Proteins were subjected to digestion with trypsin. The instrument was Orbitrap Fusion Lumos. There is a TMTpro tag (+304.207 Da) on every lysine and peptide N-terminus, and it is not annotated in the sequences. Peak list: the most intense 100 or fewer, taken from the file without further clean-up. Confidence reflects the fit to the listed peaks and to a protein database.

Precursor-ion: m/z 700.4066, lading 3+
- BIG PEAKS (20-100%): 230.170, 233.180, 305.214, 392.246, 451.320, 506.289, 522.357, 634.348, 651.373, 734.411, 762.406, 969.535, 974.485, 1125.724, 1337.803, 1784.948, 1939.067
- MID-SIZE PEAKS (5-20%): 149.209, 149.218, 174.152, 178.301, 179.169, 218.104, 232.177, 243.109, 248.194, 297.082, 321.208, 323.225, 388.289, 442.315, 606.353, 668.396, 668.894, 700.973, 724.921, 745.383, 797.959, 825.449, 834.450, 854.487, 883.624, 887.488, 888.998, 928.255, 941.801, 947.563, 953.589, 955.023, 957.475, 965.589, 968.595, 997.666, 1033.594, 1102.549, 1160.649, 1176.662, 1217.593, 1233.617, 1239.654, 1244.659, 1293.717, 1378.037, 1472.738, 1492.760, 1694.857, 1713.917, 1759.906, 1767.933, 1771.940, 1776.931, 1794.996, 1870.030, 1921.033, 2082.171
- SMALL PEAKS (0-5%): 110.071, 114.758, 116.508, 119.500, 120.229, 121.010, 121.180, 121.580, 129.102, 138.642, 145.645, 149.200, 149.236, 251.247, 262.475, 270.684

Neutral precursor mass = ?
Computed: 2098.198 Da. Method: (m/z − 1.00728) × 3.

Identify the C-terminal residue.
Lysine, K.

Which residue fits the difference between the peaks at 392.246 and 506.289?
The gap comes to 114.043. The residue that fits is asparagine (N), residue mass 114.043.

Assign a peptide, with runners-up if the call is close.
SNQQPDQNKK
Reliability: 0.99

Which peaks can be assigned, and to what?
ion	m/z
y1 +K	451.320
y2 +K	883.624
y2++	442.315
y3 +N	997.666
y4 +Q	1125.724
y6 +PD	1337.803
y9++ +NQQ	854.487
b1 +S	392.246
b2 +N	506.289
b3 +Q	634.348
b4 +Q	762.406
b6 +PD	974.485
b7 +Q	1102.549
y7-NH3++	724.921
b4-NH3	745.383
a3	606.353
a4	734.411
internal-PDQNK	887.488
whole tag	305.214

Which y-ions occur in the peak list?
y1, y2, y3, y4, y6 and y9.

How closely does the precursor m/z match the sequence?
The expected m/z is 700.4057, making the error +1.3 ppm.

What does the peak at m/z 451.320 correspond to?
The ion y1 gives the peak at m/z 451.320; it corresponds to the last residue (K), charge 1+.

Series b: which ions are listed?
b1, b2, b3, b4, b6 and b7.